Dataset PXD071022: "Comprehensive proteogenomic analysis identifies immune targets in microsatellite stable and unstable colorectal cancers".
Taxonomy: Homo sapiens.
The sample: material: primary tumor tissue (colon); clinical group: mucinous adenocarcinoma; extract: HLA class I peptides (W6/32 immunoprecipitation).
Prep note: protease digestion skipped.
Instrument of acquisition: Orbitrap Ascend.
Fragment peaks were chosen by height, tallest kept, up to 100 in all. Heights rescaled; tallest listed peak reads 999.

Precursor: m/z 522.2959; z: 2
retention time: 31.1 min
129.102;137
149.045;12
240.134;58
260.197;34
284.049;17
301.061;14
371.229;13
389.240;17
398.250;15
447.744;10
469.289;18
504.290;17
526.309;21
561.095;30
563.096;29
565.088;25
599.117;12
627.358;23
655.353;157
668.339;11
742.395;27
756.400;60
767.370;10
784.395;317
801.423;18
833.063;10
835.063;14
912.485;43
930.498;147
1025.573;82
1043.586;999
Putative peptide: RIQAGEEKL [98%]
Modifications: none
Precursor error: +0.1 ppm
Order not shown by the fragments: R1-Q3
What each peak is: y2 (260.197), y3-18 (371.229), y3 (389.240), b3 (398.250), b8-18^2 (447.744), b4 (469.289), b5 (526.309), a6 (627.358), b6 (655.353), a7 (756.400), b7-17 (767.370), b7 (784.395), b8 (912.485), p (1043.586)